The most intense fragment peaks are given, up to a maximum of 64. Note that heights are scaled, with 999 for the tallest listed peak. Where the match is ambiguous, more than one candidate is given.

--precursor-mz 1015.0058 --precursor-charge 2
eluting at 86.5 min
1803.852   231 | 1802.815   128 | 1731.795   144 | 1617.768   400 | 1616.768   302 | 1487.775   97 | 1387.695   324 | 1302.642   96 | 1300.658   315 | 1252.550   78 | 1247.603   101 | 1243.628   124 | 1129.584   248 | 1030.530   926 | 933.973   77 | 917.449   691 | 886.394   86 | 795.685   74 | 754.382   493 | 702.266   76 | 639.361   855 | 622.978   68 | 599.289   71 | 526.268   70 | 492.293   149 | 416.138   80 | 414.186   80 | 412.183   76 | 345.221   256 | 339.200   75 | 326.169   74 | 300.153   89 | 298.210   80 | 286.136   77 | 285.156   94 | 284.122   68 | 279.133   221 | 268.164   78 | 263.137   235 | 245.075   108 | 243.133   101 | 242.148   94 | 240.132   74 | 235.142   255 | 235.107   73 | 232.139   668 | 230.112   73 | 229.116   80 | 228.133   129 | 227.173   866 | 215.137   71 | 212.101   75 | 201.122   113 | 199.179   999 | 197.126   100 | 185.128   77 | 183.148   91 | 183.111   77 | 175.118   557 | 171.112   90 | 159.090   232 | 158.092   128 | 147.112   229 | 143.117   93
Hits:
1) ILADGGDSGNVLYDFFIGR (almost certain, 99%)
Mods: none
Calculated mass: 2027.9953 Da
Precursor error: +0.9 ppm
Share of listed intensity explained: 68%
Bond coverage: 15 of 18
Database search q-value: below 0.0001
Species: Phaeodactylum tricornutum
Precursor neutral mass: 2027.997 Da
Annotated peaks: 175.118: y1, 232.139: y2, 345.221: y3, 492.293: y4, 639.361: y5, 754.382: y6, 917.449: y7, 1030.530: y8, 1129.584: y9, 1243.628: y10, 1300.658: y11, 1387.695: y12, 1616.768: y15, 1731.795: y16, 1802.815: y17, 227.173: b2, 298.210: b3, 158.092: y1-NH3, 199.179: a2, 143.117: internal-IG-CO, 171.112: internal-IG, 185.128: internal-LA, 300.153: internal-LAD, 1617.768: y15 iso1

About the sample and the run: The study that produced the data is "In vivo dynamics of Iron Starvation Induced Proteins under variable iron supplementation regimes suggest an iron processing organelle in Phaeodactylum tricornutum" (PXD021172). Material from Phaeodactylum tricornutum was analysed. Sample details: material: cells. Proteins were digested with trypsin. The mass spectrometer used for acquisition was Q Exactive Plus.